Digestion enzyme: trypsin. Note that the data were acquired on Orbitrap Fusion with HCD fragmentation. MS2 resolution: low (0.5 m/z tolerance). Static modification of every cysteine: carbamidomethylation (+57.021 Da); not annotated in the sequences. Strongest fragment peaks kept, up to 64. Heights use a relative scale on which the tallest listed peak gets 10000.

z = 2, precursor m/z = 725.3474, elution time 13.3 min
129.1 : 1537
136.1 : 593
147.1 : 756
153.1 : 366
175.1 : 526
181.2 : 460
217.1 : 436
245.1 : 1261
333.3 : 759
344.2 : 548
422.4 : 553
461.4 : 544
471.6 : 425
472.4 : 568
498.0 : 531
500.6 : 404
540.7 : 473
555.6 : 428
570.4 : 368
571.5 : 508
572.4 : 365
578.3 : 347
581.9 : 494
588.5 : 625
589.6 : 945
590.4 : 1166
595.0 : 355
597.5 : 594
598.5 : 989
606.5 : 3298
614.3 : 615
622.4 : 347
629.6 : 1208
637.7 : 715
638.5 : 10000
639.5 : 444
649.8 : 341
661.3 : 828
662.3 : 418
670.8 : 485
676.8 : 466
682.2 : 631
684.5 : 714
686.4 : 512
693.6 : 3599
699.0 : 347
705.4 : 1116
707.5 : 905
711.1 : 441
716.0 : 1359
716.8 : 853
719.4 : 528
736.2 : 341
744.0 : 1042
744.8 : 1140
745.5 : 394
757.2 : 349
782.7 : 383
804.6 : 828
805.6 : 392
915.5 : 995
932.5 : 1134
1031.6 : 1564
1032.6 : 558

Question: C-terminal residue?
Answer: K = lysine.

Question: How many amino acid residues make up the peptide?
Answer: It contains 13 residues.

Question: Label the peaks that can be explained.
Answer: 333.3 [y3]; 461.4 [y4]; 590.4 [y5]; 705.4 [y6]; 804.6 [y7]; 932.5 [y8]; 1031.6 [y9]; 638.5 [y11++]; 175.1 [b2]; 745.5 [b7]; 129.1 [y1-H2O]; 915.5 [y8-NH3]; 629.6 [y11-H2O++]; 805.6 [y7 13C]; 1032.6 [y9 13C]

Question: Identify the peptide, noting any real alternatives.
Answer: SSPM[+15.9949]VQVDEKGEK
Probability correct: 0.99